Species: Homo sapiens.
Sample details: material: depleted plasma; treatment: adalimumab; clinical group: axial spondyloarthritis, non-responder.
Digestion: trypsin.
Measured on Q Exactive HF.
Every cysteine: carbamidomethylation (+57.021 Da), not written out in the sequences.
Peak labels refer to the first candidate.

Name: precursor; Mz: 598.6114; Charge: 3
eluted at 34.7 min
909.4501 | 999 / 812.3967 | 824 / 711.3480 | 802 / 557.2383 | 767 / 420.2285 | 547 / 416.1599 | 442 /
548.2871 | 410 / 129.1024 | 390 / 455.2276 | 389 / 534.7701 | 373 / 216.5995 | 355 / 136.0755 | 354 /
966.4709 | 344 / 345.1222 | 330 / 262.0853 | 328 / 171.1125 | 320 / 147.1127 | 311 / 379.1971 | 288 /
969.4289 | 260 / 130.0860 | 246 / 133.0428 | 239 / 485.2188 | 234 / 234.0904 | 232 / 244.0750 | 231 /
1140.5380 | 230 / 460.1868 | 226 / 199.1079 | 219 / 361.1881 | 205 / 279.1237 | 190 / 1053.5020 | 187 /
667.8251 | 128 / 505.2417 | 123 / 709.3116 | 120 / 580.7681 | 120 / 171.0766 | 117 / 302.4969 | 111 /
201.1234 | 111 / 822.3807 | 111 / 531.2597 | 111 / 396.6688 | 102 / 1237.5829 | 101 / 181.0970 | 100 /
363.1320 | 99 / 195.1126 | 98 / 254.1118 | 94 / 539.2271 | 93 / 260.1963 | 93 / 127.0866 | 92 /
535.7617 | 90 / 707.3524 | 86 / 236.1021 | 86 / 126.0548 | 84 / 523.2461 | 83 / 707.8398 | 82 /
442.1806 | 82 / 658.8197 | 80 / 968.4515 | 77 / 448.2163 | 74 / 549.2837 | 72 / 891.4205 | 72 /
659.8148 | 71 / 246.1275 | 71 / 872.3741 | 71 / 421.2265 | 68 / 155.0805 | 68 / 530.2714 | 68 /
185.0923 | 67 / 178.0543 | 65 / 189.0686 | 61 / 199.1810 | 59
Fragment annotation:
147.1127	y1
260.1963	y2
420.2285	y3
548.2871	y4
711.3480	y5
812.3967	y6
909.4501	y7
455.2276	y7²⁺
966.4709	y8
1053.5020	y9
1140.5380	y10
1237.5829	y11
667.8251	y12²⁺
262.0853	b2
363.1320	b3
460.1868	b4
557.2383	b5
129.1024	y1-H2O
130.0860	y1-NH3
530.2714	y4-H2O
531.2597	y4-NH3
658.8197	y12-H2O²⁺
707.3524	y13-H2O²⁺
707.8398	y13-NH3²⁺
244.0750	b2-H2O
345.1222	b3-H2O
539.2271	b5-H2O
133.0428	a1
234.0904	a2
127.0866	internal GP-CO
155.0805	internal GP
171.1125	internal TP-CO
181.0970	internal TP-H2O
185.0923	internal PS
195.1126	internal PP
199.1079	internal TP
379.1971	internal PPPS
136.0755	imm(Y)
Likeliest peptide: CTTPPPSSGPTYQCLK 99%
Modified residues: only the fixed ones
Molecular formula: C76H120N20O26S2
Calculated mass: 1792.8124 Da
Precursor error: -0.0 ppm
Explained intensity: 71%
Bonds covered: 14 of 15
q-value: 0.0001
Protein match: Plasminogen (PLG, P00747)
Residues: 262-277